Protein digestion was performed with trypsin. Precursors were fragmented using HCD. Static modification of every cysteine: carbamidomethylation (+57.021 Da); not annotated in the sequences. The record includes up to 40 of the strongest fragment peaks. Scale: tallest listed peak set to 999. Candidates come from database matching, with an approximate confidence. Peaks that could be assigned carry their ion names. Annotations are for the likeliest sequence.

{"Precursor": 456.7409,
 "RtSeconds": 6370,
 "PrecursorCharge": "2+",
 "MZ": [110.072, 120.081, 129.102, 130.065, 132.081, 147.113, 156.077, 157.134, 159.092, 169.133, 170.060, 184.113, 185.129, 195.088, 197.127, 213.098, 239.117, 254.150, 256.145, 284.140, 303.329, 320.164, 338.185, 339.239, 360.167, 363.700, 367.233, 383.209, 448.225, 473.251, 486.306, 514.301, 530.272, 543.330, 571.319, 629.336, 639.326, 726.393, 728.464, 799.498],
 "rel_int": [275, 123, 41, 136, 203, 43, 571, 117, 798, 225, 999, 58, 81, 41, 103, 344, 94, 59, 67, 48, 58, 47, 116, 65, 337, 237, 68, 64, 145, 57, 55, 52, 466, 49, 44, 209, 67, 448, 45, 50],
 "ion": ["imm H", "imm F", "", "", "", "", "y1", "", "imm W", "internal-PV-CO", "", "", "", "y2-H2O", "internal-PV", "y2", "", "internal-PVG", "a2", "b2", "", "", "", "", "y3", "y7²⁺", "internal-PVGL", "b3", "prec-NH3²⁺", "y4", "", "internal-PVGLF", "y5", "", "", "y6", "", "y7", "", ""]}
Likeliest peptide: WPVGLFGH
Confidence: firm, 99%
PTMs: none | Precursor error: +2.1 ppm | Share of listed intensity explained: 67% | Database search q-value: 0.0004 | Termini: one end was not made by the enzyme | Residues the ladder does not order: none